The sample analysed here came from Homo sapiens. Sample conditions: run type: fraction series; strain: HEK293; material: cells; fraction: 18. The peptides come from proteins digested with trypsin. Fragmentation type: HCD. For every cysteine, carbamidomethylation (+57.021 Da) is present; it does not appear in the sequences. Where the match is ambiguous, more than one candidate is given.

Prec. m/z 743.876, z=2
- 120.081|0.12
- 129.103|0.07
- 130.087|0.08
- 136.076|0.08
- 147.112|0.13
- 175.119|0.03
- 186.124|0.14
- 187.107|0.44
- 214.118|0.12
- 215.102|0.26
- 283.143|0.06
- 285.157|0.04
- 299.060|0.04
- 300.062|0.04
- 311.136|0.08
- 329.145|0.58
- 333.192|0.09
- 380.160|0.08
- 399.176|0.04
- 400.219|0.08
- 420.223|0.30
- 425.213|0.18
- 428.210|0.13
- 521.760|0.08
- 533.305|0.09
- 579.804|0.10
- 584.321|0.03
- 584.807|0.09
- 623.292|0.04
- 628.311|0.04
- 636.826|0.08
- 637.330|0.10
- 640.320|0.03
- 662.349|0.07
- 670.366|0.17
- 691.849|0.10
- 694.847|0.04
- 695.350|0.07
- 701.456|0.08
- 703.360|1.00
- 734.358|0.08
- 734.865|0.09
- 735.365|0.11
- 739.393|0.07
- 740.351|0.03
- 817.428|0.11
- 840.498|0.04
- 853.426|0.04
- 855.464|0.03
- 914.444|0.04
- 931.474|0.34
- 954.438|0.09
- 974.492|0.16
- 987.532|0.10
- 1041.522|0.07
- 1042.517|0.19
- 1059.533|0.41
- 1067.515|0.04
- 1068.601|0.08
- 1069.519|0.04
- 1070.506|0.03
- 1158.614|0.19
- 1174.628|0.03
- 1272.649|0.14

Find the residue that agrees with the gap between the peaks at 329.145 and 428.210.
Gap: 99.065 | Match: valine (V) | Residue mass: 99.068

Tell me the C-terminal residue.
Lysine, i.e. K.

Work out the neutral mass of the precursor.
It is 1485.737 Da, since (m/z − 1.00728) × 2 gives that value.

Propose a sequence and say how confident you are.
  N(deam)VNVQNFHISWK, near certain

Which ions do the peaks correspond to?
y1 = 147.112, y2 = 333.192, y3 = 420.223, y4 = 533.305, y5 = 670.366, y6 = 817.428, y7 = 931.474, y8 = 1059.533, y9++ = 579.804, y10 = 1272.649, y10++ = 636.826, b2 = 215.102, b3 = 329.145, b4 = 428.210, b8 = 954.438, b9 = 1067.515, y1-H2O = 129.103, y1-NH3 = 130.087, y6-H2O++ = 400.219, y7-NH3 = 914.444, y8-H2O = 1041.522, y8-NH3 = 1042.517, y8-NH3++ = 521.760, y10-NH3++ = 628.311, b3-H2O = 311.136, a2 = 187.107, precursor-H2O++ = 734.865, precursor-NH3++ = 735.365, VN-CO internal = 186.124, VN internal = 214.118, NFH internal = 399.176, imm. F = 120.081, y10++ isotope = 637.330

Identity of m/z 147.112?
At m/z 147.112: y1, corresponding to the last residue (K), charge 1+.

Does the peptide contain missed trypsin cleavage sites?
Missed cleavages: none.